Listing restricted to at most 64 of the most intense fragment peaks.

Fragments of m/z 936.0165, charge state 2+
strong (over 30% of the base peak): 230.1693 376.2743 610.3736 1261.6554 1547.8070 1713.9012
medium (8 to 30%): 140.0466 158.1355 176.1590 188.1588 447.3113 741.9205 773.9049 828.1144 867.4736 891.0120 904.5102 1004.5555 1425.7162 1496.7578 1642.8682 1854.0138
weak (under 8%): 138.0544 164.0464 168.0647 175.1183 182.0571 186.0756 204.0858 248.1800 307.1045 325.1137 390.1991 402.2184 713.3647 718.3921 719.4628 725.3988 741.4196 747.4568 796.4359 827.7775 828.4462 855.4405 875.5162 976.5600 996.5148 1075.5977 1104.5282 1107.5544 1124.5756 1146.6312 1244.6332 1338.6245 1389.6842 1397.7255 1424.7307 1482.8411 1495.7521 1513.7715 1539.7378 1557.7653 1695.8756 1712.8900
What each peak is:
- tag ion, 230.1693
- y3, 610.3736
- b7, 1261.6554
- y1, 376.2743
- y2, 447.3113
- b4, 1004.5555
- y6, 867.4736
- b9 M+1, 1496.7578
- b3, 875.5162
- b2, 747.4568
- b1, 390.1991
- b5, 1075.5977
- y4, 725.3988
- b9, 1495.7521
- y5, 796.4359
- y7, 996.5148
- a2, 719.4628
- b6, 1146.6312
- b8, 1424.7307
- y8, 1124.5756
- y9^2, 741.4196
- y8-17, 1107.5544
- b7-17, 1244.6332
- a4, 976.5600
Best hit: [+229.1629]-C[+57.0215]K[+229.1629]QEAADYAK[+229.1629] (firm)
PTMs: a TMT 6/10/11-plex tag on the N-terminus, carbamidomethylation on C1, a TMT 6/10/11-plex tag on K2 and a TMT 6/10/11-plex tag on K10; Molecular formula: C73[13C]12H138N17[15N]3O24S; Monoisotopic mass: 1870.0227 Da; Explained intensity: 46%; Bonds covered: 9 of 9; From protein: 40S ribosomal protein S6 (NEMVEDRAFT_v1g245093, A7SGC3); Position in protein: 203-212; Species: Nematostella vectensis

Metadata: Organism(s): Nematostella vectensis. Conditions of this sample: material: decellularized mesoglea (extracellular matrix). Protease: trypsin. Acquisition instrument: Q Exactive.